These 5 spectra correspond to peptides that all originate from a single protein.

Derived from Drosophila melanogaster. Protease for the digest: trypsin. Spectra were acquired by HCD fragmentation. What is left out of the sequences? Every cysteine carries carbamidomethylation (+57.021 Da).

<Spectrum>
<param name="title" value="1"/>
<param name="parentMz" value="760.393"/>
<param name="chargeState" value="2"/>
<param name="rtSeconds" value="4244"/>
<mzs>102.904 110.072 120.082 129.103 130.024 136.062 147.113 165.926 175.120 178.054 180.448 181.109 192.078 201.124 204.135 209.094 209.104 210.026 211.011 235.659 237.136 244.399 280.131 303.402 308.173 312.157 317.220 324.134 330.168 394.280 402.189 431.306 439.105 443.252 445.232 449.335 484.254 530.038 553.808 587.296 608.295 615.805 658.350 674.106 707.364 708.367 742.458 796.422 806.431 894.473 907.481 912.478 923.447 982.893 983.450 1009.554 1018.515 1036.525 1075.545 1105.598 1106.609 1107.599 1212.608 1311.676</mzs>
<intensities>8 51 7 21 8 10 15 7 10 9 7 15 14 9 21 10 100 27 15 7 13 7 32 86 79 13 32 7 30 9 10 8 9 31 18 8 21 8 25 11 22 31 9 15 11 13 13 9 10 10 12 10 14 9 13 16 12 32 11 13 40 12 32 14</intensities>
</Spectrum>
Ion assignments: 110.072 -> H immonium | 181.109 -> a2 | 201.124 -> int(VT) | 209.104 -> b2 | 237.136 -> int(HV) | 308.173 -> b3 | 312.157 -> int(VTE-H2O) | 324.134 -> int(EHG) | 330.168 -> int(VTE) | 445.232 -> b4 | 484.254 -> y5 | 587.296 -> b10^2 | 608.295 -> b5 | 615.805 -> b11^2 | 707.364 -> b6 | 806.431 -> b7 | 894.473 -> y9-H2O | 907.481 -> b8 | 912.478 -> y9 | 1018.515 -> b9-H2O | 1036.525 -> b9 | 1075.545 -> y10 | 1212.608 -> y11 | 1311.676 -> y12
Peptide matches:
#1 AHVHYVVTEHGIAS [99%]

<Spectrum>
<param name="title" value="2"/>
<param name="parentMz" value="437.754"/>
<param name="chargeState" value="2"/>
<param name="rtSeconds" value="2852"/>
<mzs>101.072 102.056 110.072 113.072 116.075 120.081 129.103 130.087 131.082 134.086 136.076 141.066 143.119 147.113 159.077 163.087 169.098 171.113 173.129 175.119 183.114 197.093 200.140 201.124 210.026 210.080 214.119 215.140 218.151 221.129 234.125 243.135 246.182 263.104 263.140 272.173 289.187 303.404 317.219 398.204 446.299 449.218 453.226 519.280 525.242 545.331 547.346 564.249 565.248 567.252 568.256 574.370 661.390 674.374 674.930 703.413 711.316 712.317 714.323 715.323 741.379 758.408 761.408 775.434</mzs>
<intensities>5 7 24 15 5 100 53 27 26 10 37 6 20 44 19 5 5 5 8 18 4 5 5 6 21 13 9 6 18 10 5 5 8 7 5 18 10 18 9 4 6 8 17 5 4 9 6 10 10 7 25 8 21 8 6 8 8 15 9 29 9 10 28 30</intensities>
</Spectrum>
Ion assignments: 129.103 -> y1-H2O | 130.087 -> y1-NH3 | 147.113 -> y1 | 197.093 -> b2-NH3 | 214.119 -> b2 | 215.140 -> y4-NH3^2 | 246.182 -> y2 | 446.299 -> y4 | 547.346 -> y5 | 661.390 -> y6 | 758.408 -> y7-NH3 | 775.434 -> y7
Peptide matches:
#1 VNNTSIVK [99%]

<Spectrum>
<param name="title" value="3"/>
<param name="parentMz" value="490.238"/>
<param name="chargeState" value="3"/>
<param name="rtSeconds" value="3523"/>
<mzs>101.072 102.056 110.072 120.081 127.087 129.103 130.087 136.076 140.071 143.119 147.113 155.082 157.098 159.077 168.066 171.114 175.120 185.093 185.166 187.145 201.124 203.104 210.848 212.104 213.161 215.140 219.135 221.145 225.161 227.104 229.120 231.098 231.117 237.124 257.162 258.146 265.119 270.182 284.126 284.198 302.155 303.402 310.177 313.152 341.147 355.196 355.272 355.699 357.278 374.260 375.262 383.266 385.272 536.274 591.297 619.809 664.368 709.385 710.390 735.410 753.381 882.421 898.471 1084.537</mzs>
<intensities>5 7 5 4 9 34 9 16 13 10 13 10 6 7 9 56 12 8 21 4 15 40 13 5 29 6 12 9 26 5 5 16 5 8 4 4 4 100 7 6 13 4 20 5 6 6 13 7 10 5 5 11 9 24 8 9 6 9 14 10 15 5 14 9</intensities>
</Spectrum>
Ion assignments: 102.056 -> E immonium | 129.103 -> y1-H2O | 130.087 -> y1-NH3 | 136.076 -> Y immonium | 147.113 -> y1 | 203.104 -> a2 | 212.104 -> int(GPG) | 231.098 -> b2 | 284.126 -> int(EGP) | 310.177 -> y2 | 341.147 -> int(EGPG) | 355.196 -> int(KPE) | 536.274 -> y4 | 591.297 -> y10^2 | 619.809 -> y11^2 | 664.368 -> y5 | 735.410 -> y6 | 898.471 -> y7 | 1084.537 -> y9
Peptide matches:
#1 TEGPGEYAKPEYK [99%]

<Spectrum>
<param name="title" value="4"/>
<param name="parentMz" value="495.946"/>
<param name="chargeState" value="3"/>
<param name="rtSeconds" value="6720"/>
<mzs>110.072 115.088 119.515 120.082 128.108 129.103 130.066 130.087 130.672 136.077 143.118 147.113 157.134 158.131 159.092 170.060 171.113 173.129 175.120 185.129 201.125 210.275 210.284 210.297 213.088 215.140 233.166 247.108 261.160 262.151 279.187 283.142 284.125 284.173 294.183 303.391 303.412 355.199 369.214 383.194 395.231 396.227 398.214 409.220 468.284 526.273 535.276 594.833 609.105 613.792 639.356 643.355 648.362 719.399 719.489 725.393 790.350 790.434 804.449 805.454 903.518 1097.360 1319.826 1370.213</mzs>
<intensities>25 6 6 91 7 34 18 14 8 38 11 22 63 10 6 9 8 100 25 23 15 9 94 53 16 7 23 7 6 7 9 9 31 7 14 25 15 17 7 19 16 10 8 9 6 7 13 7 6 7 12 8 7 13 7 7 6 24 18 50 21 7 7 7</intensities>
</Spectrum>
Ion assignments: 110.072 -> H immonium | 129.103 -> y1-H2O | 130.087 -> y1-NH3 | 147.113 -> y1 | 173.129 -> a2 | 201.125 -> b2 | 284.125 -> int(PDA) | 284.173 -> y2 | 383.194 -> int(PDAV) | 398.214 -> y3 | 535.276 -> y4 | 594.833 -> y11^2 | 643.355 -> y12^2 | 648.362 -> y5 | 719.399 -> y6 | 790.434 -> y7 | 903.518 -> y8
Peptide matches:
#1 SIPDAVLAALHNHK [99%]

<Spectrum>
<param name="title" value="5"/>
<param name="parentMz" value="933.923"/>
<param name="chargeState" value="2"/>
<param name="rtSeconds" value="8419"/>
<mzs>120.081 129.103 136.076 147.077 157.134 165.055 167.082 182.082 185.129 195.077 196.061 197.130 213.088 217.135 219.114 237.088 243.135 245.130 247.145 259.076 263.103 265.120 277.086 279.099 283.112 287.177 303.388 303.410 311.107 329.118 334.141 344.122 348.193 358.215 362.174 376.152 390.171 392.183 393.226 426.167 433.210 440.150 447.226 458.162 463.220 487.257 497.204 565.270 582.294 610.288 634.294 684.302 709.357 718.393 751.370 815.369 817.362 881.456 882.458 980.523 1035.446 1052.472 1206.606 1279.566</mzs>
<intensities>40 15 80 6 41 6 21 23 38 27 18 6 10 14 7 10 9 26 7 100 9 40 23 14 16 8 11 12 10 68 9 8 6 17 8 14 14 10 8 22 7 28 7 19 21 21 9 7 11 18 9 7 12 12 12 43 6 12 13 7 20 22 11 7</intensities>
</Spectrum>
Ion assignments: 120.081 -> F immonium | 136.076 -> Y immonium | 157.134 -> a2 | 182.082 -> y1 | 185.129 -> b2 | 217.135 -> int(PF-CO) | 243.135 -> int(IE) | 245.130 -> int(PF) | 247.145 -> int(FV) | 259.076 -> int(EM(+15.99)-H2O) | 263.103 -> int(DF) | 265.120 -> y2-CH4SO | 277.086 -> int(EM(+15.99)) | 279.099 -> int(YD) | 311.107 -> y2-H2O | 329.118 -> y2 | 344.122 -> int(DNN) | 348.193 -> b3 | 358.215 -> int(PFI) | 362.174 -> int(DFV) | 390.171 -> int(IEM(+15.99)) | 392.183 -> int(LYD) | 426.167 -> int(YDF) | 440.150 -> y3-H2O | 458.162 -> y3 | 463.220 -> b4 | 487.257 -> int(PFIE) | 582.294 -> a5 | 610.288 -> b5 | 634.294 -> int(PFIEM(+15.99)) | 709.357 -> b6 | 751.370 -> y6-CH4SO | 815.369 -> y6 | 1035.446 -> b9-NH3 | 1052.472 -> b9 | 1279.566 -> b11-NH3
Peptide matches:
#1 ALYDFVDNNPFIEM(+15.99)Y [99%]

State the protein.
GM14349p (anon-WO0153538.36, Q9VAC1).

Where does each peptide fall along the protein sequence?
TEGPGEYAKPEYK (99-111), SIPDAVLAALHNHK (258-271), ALYDFVDNNPFIEMY (315-329), VNNTSIVK (334-341), AHVHYVVTEHGIAS (424-437).

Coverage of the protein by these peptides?
64/477 residues (13%).